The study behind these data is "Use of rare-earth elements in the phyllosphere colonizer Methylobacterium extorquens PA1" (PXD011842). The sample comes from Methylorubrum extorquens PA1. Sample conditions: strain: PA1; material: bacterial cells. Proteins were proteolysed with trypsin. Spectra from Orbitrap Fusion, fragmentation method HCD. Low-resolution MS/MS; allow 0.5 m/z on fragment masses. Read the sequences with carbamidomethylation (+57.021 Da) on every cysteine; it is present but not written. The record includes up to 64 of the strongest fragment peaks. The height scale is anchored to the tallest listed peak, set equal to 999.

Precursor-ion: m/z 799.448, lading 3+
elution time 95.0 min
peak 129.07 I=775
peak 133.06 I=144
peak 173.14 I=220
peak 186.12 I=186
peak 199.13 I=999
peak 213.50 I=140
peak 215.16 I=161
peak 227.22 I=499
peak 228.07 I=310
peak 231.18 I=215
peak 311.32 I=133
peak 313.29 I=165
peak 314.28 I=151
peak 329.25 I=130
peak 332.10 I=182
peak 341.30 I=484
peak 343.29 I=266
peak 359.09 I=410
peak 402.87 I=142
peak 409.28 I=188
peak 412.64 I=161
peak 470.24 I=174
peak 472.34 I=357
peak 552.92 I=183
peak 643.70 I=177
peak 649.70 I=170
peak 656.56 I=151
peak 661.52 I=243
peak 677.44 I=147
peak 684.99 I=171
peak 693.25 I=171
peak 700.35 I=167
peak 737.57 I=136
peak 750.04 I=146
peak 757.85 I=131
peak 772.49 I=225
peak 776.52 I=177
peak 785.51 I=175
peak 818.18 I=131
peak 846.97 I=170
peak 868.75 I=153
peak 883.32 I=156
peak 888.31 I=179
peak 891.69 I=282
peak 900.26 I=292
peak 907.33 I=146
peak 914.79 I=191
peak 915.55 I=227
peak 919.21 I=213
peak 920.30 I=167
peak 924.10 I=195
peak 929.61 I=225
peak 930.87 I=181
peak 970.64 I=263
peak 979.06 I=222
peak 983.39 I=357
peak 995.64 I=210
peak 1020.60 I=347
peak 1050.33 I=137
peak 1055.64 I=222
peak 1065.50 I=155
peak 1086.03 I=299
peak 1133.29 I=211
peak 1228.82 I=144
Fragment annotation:
y2	231.18
y3	359.09
y4	472.34
y6	656.56
y7	785.51
y12	1228.82
y15²⁺	757.85
y18²⁺	914.79
y19²⁺	979.06
b2	227.22
a2	199.13
a3	313.29
b3 or y3-H2O	341.30
b22²⁺ or y22-H2O²⁺	1133.29
ID: ILNVEDTPSKAEVSGAEALLKVL
Est. probability: 99%
Explained intensity: 30% | Cleavages seen: 10 of 22 | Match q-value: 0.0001 | Protein match: Glutathione-dependent peroxiredoxin (BK022_06825, A0A1S1P7G3) | Position in protein: 138-160 | Measured neutral mass: 2395.322 Da | Residues whose order the peaks leave open: N3-V4, D6-P8, S9-A11, E12-A16, A18-L19, V22-L23